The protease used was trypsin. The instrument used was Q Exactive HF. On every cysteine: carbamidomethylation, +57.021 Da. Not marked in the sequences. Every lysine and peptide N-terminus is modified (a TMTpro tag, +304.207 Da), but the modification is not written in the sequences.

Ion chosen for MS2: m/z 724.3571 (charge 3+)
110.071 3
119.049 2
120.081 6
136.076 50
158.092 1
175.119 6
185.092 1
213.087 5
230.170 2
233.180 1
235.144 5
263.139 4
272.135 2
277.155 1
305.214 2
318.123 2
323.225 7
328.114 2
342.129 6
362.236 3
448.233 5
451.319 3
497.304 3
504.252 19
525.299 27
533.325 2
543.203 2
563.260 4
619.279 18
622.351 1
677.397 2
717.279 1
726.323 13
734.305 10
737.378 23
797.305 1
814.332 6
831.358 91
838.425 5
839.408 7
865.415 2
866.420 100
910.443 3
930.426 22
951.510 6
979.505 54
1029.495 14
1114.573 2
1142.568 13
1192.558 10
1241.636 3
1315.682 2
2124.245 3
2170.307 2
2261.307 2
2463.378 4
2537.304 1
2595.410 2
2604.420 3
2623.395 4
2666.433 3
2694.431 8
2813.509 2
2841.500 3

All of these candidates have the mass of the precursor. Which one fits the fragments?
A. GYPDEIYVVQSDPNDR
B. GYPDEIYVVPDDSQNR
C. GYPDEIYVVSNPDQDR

B, i.e. GYPDEIYVVPDDSQNR. Looking at matched b and y ions, we get 13 for A, 16 for B and 13 for C.

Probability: 99%
Identified fragments:
866.42 b5
831.36 y7
979.51 b6
136.08 imm. Y
525.30 b2
737.38 b4
930.43 y8
504.25 y4
619.28 y5
1029.50 y9
1142.57 b7
734.31 y6
1192.56 y10
951.51 a6
175.12 y1
342.13 int(PDE)
814.33 y7-NH3
838.43 a5
213.09 int(PD)
235.14 int(YV-CO)
263.14 int(YV)
362.24 b1
497.30 a2
1241.64 b8
328.11 int(PDD)
305.21 intact tag
272.14 y2-NH3
1114.57 a7
543.20 int(PDDSQ)
717.28 y6-NH3
622.35 b3
158.09 y1-NH3
185.09 int(PD-CO)
277.16 int(IY)